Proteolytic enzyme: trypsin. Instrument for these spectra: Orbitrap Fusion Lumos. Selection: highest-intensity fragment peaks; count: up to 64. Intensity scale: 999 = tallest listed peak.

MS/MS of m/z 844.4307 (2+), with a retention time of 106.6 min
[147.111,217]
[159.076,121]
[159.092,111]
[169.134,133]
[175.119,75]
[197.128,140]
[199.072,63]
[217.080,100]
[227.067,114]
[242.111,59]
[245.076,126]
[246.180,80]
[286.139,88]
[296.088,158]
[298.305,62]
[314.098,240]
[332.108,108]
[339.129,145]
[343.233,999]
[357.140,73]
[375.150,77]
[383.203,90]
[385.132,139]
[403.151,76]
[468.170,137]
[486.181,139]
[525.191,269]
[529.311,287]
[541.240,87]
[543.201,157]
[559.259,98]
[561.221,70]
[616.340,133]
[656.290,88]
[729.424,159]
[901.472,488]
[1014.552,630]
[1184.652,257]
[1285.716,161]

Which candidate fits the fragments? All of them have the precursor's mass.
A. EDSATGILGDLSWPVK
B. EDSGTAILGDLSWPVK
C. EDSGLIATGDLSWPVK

EDSATGILGDLSWPVK, candidate A.

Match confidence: 0.99
Annotated peaks:
y(1): 147.11
internal SA: 159.08
imm(W): 159.09
internal PV-CO: 169.13
internal PV: 197.13
a(2): 217.08
b(2)-H2O: 227.07
b(2): 245.08
y(2): 246.18
internal LGD: 286.14
b(3)-H2O: 314.10
b(3): 332.11
y(3): 343.23
a(4): 375.15
internal WPV: 383.20
b(4)-H2O: 385.13
b(4): 403.15
b(5)-H2O: 486.18
y(4): 529.31
b(6)-H2O: 543.20
b(6): 561.22
y(5): 616.34
b(7)-H2O: 656.29
y(6): 729.42
y(8): 901.47
y(9): 1014.55
y(11): 1184.65
y(12): 1285.72